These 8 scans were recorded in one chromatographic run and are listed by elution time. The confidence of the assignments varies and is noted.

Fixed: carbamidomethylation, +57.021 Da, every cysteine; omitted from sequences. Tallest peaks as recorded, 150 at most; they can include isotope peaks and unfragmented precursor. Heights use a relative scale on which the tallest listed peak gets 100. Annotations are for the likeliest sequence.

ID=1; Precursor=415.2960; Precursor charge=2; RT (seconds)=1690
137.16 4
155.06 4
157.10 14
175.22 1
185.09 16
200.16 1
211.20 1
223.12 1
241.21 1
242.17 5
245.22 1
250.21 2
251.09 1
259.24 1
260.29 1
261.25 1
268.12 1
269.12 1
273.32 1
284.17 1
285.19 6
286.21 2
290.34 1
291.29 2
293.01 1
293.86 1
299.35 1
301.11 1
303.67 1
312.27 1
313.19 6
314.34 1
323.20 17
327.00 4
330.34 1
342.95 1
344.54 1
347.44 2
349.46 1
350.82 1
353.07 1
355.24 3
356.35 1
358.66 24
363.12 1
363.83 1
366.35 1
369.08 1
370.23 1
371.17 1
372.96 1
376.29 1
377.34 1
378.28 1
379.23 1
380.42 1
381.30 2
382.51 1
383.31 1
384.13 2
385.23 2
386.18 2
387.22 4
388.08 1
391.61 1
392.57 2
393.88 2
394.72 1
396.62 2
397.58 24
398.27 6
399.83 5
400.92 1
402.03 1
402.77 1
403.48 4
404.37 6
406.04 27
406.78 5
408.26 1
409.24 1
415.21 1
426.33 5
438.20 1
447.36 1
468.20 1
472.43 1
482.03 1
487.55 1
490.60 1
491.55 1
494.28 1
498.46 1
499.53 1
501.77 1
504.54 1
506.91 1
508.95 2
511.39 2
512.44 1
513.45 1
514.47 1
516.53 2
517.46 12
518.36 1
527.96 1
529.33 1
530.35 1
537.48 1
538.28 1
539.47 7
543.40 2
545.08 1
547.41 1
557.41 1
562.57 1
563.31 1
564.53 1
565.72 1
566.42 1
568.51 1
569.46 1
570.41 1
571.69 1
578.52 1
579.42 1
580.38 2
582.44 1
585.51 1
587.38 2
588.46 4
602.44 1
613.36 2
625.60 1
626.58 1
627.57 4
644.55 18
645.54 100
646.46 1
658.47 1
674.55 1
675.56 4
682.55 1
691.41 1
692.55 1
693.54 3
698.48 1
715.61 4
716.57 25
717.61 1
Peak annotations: 155.06 [y_1], 291.29 [y_2], 404.37 [y_3], 517.46 [y_4], 588.46 [y_5], 645.54 [y_6], 323.20 [y_6++], 716.57 [y_7], 358.66 [y_7++], 185.09 [b_2], 242.17 [b_3], 313.19 [b_4], 426.33 [b_5], 539.47 [b_6], 675.56 [b_7], 137.16 [y_1-H2O], 157.10 [a_2], 511.39 [a_6], 518.36 [y_4 isotope], 646.46 [y_6 isotope], 717.61 [y_7 isotope]
Candidates:
- LAGAILK[Label:13C(6)15N(2)]K[Label:13C(6)15N(2)], 99%
Species: Staphylococcus aureus

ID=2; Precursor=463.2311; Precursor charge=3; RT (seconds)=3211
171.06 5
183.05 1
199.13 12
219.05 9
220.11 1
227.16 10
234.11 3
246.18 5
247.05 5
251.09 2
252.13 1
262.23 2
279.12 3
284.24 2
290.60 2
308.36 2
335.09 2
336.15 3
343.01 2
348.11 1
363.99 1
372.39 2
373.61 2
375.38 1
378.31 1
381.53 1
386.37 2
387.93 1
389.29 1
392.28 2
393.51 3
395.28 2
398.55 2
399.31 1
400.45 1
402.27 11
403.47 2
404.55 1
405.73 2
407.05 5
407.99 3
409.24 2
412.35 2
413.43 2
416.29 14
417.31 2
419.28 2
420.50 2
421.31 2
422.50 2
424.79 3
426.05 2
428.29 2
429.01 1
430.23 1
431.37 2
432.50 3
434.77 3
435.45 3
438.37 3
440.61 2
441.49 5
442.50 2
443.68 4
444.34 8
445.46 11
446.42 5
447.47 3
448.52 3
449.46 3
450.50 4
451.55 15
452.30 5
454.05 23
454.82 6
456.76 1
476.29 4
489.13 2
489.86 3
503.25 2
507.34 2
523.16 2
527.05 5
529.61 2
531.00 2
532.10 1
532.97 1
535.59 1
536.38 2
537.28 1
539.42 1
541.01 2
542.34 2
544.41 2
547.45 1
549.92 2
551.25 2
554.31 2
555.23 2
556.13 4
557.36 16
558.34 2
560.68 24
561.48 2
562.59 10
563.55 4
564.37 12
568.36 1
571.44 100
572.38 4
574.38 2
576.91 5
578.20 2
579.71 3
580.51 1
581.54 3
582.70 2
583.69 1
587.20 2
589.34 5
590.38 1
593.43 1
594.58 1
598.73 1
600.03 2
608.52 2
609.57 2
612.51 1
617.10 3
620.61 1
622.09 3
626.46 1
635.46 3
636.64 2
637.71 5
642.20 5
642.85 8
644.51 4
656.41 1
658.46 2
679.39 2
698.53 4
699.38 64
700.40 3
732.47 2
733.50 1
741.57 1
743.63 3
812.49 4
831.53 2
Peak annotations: 444.34 [y_4], 557.36 [y_5], 571.44 [y_10++], 416.29 [b_7++], 562.59 [y_10-H2O++], 219.05 [a_2], 558.34 [y_5 isotope]
Candidates:
- DMYHQGVLTTSK[Label:13C(6)15N(2)], 99%
Species: Staphylococcus aureus

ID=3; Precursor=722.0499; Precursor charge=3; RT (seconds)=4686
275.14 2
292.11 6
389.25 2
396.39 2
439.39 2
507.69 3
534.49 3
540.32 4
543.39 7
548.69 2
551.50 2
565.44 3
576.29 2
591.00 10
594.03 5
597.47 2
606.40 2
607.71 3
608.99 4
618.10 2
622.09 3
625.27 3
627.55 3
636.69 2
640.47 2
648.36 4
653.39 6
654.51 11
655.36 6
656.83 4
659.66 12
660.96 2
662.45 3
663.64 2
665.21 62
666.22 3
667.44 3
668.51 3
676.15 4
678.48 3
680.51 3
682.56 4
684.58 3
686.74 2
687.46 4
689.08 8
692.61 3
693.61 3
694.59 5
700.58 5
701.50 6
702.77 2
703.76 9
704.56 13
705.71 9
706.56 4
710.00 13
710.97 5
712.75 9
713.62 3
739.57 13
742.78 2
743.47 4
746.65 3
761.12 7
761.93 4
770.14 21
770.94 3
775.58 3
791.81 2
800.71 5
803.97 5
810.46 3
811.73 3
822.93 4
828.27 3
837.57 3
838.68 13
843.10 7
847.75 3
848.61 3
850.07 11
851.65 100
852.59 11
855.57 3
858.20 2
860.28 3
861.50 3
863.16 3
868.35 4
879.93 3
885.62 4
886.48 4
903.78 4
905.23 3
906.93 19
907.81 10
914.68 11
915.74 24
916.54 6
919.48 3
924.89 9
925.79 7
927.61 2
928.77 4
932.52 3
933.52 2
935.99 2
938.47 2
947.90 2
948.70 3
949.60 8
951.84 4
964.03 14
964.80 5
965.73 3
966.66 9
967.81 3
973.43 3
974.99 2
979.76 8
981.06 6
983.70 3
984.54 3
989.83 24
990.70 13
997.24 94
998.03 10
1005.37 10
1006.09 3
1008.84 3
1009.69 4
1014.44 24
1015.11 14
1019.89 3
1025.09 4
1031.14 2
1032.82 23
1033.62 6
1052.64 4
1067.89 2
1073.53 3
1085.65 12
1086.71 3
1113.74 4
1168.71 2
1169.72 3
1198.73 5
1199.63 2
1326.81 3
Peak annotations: 682.56 [y_5], 739.57 [y_6], 838.68 [y_7], 966.66 [y_8], 850.07 [y_15++], 914.68 [y_16++], 964.03 [y_17++], 565.44 [b_5], 680.51 [b_6], 1085.65 [b_10], 1198.73 [b_11], 1326.81 [b_12], 949.60 [y_8-NH3], 591.00 [b_11-H2O++], 704.56 [b_13-H2O++], 1014.44 [b_9 or y_18++], 967.81 [y_8 isotope], 1086.71 [b_10 isotope], 1199.63 [b_11 isotope]
Candidates:
- K[Label:13C(6)15N(2)]TVEVDGYNAIQVGFEDK[Label:13C(6)15N(2)]K[Label:13C(6)15N(2)], 99%
Species: Staphylococcus aureus

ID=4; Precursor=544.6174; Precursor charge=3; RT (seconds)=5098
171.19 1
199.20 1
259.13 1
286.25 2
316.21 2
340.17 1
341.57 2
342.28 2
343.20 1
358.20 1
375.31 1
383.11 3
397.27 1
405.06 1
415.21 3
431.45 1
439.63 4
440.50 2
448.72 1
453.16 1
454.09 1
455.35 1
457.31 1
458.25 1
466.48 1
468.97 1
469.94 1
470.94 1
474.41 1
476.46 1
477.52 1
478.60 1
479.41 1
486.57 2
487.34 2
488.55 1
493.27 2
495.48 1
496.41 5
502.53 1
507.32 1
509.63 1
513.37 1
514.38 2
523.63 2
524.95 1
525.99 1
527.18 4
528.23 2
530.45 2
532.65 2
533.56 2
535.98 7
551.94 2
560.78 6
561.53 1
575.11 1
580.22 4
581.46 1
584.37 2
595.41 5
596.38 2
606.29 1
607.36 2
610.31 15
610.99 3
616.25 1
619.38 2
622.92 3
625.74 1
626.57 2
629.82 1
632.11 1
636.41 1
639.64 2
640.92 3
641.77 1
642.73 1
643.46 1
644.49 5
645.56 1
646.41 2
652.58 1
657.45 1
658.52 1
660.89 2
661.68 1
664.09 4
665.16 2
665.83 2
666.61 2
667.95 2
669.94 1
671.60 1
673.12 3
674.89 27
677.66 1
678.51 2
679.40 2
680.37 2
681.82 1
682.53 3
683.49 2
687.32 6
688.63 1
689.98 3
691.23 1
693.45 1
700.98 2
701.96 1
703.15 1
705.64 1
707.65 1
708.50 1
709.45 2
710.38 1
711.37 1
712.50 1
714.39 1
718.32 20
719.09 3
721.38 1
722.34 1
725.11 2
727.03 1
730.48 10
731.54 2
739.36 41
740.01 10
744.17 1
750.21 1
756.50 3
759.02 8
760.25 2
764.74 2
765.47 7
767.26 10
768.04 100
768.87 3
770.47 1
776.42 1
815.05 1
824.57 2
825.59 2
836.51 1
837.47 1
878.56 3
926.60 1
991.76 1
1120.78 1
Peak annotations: 595.41 [y_5], 580.22 [b_5], 679.40 [b_6], 739.36 [b_13++], 730.48 [b_13-H2O++], 596.38 [y_5 isotope]
Candidates:
- HVDIDVEDNELVVK[Label:13C(6)15N(2)], 30%
- something unlisted, 70%

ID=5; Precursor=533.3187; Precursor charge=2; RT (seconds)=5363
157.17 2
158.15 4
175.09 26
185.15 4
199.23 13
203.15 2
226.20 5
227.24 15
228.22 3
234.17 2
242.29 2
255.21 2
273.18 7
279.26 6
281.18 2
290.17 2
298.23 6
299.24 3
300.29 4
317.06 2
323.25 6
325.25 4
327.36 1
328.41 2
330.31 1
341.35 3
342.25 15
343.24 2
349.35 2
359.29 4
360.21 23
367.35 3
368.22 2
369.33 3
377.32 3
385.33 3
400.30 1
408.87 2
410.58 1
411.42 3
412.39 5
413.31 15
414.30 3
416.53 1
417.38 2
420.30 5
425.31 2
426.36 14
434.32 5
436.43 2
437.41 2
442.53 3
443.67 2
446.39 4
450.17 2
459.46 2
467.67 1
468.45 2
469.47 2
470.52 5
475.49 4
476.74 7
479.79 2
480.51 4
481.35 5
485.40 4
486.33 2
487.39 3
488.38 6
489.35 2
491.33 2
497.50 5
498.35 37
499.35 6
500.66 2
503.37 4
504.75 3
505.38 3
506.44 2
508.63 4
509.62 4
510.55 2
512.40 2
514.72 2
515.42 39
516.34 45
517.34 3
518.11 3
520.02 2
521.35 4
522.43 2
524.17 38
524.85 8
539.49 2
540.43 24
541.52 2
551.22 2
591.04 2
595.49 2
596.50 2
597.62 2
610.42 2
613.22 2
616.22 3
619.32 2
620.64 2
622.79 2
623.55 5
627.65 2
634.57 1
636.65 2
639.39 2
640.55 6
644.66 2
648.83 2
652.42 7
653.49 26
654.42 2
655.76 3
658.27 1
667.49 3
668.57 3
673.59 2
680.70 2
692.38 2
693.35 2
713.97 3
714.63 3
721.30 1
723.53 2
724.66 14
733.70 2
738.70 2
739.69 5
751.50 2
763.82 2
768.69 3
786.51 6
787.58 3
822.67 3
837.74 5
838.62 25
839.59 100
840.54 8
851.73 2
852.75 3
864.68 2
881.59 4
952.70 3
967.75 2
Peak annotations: 185.15 [y_1], 298.23 [y_2], 369.33 [y_3], 426.36 [y_4], 540.43 [y_5], 653.49 [y_6], 724.66 [y_7], 839.59 [y_8], 952.70 [y_9], 227.24 [b_2], 342.25 [b_3], 413.31 [b_4], 640.55 [b_6], 881.59 [b_9], 199.23 [a_2], 385.33 [a_4], 524.17 [p-H2O++], 414.30 [b_4 isotope], 541.52 [y_5 isotope], 654.42 [y_6 isotope], 840.54 [y_8 isotope]
Candidates:
- LLDALNGAIR[Label:13C(6)15N(4)], 99%
Species: Staphylococcus aureus

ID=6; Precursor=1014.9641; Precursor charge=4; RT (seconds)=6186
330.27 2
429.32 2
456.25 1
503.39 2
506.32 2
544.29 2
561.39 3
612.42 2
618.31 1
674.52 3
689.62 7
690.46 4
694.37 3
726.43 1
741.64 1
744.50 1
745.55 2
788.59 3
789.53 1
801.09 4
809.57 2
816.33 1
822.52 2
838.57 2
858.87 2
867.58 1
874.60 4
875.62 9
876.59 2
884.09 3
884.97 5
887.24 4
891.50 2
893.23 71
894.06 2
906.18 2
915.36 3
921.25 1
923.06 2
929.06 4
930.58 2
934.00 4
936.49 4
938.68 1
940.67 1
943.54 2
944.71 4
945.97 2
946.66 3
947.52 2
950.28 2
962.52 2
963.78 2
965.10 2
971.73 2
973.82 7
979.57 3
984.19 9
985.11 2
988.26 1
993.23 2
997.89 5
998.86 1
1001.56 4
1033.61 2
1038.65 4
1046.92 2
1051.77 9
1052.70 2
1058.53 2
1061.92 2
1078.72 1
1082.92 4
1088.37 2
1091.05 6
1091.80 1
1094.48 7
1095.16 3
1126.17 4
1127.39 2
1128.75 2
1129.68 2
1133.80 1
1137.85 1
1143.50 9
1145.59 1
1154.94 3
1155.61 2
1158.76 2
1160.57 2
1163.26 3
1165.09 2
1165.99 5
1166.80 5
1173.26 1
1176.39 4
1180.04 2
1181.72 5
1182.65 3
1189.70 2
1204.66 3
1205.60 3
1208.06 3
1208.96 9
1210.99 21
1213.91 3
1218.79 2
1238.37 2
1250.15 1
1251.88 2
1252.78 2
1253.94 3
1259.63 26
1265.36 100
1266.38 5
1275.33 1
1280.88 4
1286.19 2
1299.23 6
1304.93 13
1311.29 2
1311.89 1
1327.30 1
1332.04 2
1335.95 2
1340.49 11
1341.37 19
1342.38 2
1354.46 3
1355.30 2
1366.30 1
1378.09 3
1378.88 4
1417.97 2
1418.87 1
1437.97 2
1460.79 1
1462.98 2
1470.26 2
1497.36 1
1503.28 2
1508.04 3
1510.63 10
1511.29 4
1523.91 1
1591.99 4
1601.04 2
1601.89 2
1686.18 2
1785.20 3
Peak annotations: 561.39 [y_5], 674.52 [y_6], 788.59 [y_7], 875.62 [y_8], 1038.65 [y_9], 1340.49 [b_22++], 544.29 [y_5-NH3], 789.53 [y_7 isotope], 876.59 [y_8 isotope]
Candidates:
- TYYSDFESDIKSPNTEIYQHEMPGGQYSNLSQQAK via the M+1 peak, 80%
- TYYSDFESDIKSPNTEIYQ[Deamidated]HEMPGGQYSNLSQQAK, 5%
- something unlisted, 15%
The extra dalton could be deamidation or an isotope peak.
Species: Staphylococcus aureus

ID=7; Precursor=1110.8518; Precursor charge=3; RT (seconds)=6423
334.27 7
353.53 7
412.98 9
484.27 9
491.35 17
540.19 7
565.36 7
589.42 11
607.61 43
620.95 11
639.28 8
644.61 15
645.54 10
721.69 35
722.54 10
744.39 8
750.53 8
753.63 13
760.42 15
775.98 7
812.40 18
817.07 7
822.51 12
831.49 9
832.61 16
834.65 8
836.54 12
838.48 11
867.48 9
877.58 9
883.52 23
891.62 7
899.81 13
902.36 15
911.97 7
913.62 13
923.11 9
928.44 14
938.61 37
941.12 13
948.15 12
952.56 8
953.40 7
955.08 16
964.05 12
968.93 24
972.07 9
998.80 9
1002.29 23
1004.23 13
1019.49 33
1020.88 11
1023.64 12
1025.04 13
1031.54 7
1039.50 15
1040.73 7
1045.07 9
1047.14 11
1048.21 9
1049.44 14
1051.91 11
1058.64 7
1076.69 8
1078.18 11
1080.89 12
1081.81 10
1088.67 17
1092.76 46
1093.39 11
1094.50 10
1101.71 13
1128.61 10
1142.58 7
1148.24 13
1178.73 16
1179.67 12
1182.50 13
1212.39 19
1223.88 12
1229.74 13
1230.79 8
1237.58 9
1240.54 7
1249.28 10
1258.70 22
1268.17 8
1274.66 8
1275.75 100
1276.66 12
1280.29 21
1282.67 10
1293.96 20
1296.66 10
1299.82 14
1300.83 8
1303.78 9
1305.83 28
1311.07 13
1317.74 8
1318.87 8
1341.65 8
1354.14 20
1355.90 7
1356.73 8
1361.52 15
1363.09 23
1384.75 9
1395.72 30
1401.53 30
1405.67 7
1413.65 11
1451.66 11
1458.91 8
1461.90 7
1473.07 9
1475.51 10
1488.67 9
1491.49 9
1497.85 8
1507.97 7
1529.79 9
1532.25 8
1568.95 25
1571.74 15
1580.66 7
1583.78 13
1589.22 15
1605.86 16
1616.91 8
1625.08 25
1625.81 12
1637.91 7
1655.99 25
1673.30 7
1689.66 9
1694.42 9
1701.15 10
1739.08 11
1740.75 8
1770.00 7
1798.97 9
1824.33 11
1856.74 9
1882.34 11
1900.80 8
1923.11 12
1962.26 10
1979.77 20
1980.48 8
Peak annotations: 607.61 [y_5], 721.69 [y_6], 834.65 [y_7], 1076.69 [y_9], 883.52 [y_15++], 941.12 [y_16++], 998.80 [y_17++], 1148.24 [y_20++], 1229.74 [y_21++], 1293.96 [y_23++], 1507.97 [y_27++], 1305.83 [b_24++], 1532.25 [b_28++], 589.42 [y_5-H2O], 1058.64 [y_9-H2O], 1274.66 [y_11-H2O], 1275.75 [y_11-NH3], 1341.65 [y_24-H2O++], 1317.74 [b_13-H2O], 1019.49 [b_10-NH3 or b_19++], 1249.28 [b_23++ or y_22-H2O++], 722.54 [y_6 isotope], 1276.66 [y_11-NH3 isotope]
Candidates:
- TNTNVTNAGYSLVDDEDDNSENQINPELIK[Label:13C(6)15N(2)], 60%
- something unlisted, 40%

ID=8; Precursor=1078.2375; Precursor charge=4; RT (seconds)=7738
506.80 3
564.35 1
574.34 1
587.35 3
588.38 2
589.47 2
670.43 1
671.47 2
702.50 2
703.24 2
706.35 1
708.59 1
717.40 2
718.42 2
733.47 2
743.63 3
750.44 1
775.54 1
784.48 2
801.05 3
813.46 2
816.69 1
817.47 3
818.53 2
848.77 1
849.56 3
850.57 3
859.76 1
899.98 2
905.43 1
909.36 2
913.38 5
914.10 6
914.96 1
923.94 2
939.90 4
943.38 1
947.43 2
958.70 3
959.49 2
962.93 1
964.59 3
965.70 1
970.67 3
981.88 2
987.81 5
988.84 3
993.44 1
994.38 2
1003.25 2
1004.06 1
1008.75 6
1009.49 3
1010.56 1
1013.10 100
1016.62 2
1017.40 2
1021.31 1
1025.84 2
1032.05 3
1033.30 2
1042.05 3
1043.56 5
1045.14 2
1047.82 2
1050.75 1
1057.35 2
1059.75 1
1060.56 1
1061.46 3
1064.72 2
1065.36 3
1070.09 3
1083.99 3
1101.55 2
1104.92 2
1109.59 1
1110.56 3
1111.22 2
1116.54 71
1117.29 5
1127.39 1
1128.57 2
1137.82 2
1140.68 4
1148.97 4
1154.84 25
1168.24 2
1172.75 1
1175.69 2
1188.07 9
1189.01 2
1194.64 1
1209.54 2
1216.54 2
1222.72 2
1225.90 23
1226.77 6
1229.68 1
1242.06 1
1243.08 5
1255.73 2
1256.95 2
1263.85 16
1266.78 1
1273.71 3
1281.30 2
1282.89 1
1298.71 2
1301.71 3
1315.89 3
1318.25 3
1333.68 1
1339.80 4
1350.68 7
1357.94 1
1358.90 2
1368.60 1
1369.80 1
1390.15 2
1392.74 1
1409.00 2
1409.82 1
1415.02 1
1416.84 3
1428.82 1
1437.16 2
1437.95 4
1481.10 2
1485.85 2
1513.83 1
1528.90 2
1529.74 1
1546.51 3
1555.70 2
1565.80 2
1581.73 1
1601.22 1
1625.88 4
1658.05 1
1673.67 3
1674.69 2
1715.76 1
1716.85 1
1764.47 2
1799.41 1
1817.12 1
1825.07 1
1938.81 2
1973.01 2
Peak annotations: 784.48 [y_6], 801.05 [y_14++], 1032.05 [y_18++], 1243.08 [y_22++], 1546.51 [y_27++], 1116.54 [y_30+++], 1154.84 [y_31+++], 1225.90 [y_33+++], 849.56 [b_7], 964.59 [b_8], 1061.46 [b_9], 1350.68 [b_12], 947.43 [b_8-NH3], 1043.56 [b_9-H2O], 1101.55 [b_10-NH3], 965.70 [b_8 isotope]
Candidates:
- FDPYLNVDPGTMSPYQHGEVFVTDDGAETDLDLGHYER[Label:13C(6)15N(4)], 90%
Species: Staphylococcus aureus

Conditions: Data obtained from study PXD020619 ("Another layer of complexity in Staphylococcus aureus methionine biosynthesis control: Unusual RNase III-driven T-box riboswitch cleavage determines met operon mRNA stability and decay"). The sample under study is from Staphylococcus aureus subsp. aureus str. Newman. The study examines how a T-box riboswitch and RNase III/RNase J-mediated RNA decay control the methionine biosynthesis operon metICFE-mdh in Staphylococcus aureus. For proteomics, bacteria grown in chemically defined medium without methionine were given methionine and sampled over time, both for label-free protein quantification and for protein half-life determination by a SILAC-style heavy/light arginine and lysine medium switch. Digestion of the proteins employed trypsin. Peptides were fragmented with CID. Fragment m/z values are accurate only to about 0.5.